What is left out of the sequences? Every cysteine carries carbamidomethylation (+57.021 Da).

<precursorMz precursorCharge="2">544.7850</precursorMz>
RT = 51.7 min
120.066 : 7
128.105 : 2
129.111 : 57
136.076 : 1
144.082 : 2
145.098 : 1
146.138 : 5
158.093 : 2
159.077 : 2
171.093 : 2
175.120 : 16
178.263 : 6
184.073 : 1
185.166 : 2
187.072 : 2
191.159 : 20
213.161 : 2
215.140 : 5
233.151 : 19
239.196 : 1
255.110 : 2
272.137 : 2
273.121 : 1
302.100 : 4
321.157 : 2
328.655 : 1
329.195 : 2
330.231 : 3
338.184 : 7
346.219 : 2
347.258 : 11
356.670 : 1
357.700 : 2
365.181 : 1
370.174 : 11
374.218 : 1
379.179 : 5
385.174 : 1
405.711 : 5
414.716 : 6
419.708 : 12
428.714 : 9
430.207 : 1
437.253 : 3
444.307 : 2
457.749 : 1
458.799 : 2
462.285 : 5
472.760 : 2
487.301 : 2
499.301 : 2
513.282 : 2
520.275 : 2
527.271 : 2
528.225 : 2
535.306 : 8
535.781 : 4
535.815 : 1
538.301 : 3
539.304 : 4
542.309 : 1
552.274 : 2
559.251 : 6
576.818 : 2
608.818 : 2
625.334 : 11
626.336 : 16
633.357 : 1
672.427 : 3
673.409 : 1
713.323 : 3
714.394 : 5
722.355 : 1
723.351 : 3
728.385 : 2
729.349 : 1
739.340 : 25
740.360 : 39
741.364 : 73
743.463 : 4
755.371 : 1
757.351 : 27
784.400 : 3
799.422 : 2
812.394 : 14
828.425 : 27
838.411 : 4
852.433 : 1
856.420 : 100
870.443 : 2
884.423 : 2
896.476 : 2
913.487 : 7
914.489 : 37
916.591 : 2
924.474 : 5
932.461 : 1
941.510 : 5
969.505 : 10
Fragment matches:
120.07 → y1
233.15 → y2
159.08 → b2
430.21 → b4
559.25 → b5
328.66 → b6++
757.35 → b7
379.18 → b7++
856.42 → b8
428.71 → b8++
969.51 → b9
215.14 → y2-H2O
739.34 → b7-H2O
370.17 → b7-H2O++
838.41 → b8-H2O
419.71 → b8-H2O++
828.43 → a8
941.51 → a9
535.78 → parent-H2O++
Proposed sequence: TGRDEPTVIT (99%)
Modified residues: none
Elemental formula: C45H77N13O18
Monoisotopic mass: 1087.5510 Da
Error: +4.1 ppm
Share of listed intensity explained: 38%
Organism: Rhizobium etli
Observed mass: 1087.555 Da
Order not fixed by the main ion series: T1-G2, R3-D4

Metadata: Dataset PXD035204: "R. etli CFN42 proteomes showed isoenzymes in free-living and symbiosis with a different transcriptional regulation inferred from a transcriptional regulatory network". Biological source: Rhizobium etli CFN 42. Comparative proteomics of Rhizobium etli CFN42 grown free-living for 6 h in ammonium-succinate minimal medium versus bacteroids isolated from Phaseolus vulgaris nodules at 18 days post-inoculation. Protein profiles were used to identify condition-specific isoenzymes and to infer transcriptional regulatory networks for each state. Conditions of this sample: strain: CFN42; material: bacteroids from root nodules; setting: symbiosis with Phaseolus vulgaris; time: 18 days post-inoculation. Peptides were produced with trypsin as the protease. Fragmentation was carried out by HCD, with LTQ as the instrument.